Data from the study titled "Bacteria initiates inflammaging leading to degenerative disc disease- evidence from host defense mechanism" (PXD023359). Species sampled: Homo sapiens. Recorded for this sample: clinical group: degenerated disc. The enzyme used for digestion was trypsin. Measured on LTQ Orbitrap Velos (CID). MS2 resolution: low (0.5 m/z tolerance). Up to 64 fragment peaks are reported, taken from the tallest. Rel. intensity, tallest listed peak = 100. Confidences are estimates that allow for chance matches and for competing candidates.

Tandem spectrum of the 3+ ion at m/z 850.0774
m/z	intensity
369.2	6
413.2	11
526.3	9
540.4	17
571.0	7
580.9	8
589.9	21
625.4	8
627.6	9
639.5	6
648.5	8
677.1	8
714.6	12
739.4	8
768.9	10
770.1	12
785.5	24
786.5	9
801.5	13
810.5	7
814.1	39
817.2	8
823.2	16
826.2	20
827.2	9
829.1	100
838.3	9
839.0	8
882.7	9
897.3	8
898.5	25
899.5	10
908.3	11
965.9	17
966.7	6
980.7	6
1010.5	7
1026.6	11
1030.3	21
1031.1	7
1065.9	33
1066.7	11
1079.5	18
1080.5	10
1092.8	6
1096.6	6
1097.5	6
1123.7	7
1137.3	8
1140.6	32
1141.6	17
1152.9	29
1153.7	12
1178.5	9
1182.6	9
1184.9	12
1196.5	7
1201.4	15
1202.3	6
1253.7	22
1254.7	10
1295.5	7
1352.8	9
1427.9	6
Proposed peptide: M(+15.99)PC(+71.04)AEDYLSVVLNQLC(+57.02)VLHEK, probability 0.75; else MP(+15.99)C(+71.04)AEDYLSVVLNQLC(+57.02)VLHEK, probability 0.10
Localization is not certain.
Protein: Albumin (ALB, P02768); Observed mass: 2547.210 Da
Ion assignments for the leading candidate: y18++ = 1065.9, y9+ = 1140.6, y19++ = 1152.9, y7+ = 898.5, y6+ = 785.5, y10+ = 1253.7, b10-H2O++ = 589.9, y17++ = 1030.3, b9-H2O+ = 1079.5, y9+ M+1 = 1141.6, y16++ = 965.9, y20++ = 1201.4, y13++ = 770.1, y8+ = 1026.6, y15++ = 908.3, y3+ = 413.2, y7+ M+1 = 899.5, b9-H2O+ M+1 = 1080.5, y10+ M+1 = 1254.7, y19+++ = 768.9, b10-H2O+ = 1178.5, y6+ M+1 = 786.5, y10++ = 627.6, y4+ = 526.3, y11+ = 1352.8, b15++ = 882.7, b7+ = 897.3, y11++ = 677.1, b11++ = 648.5, y5+ = 625.4, b19++ = 1137.3, b8+ = 1010.5, b11+ = 1295.5, b10+ = 1196.5, y9++ = 571.0, y9-NH3+ = 1123.7, b9+ = 1097.5, b11-H2O++ = 639.5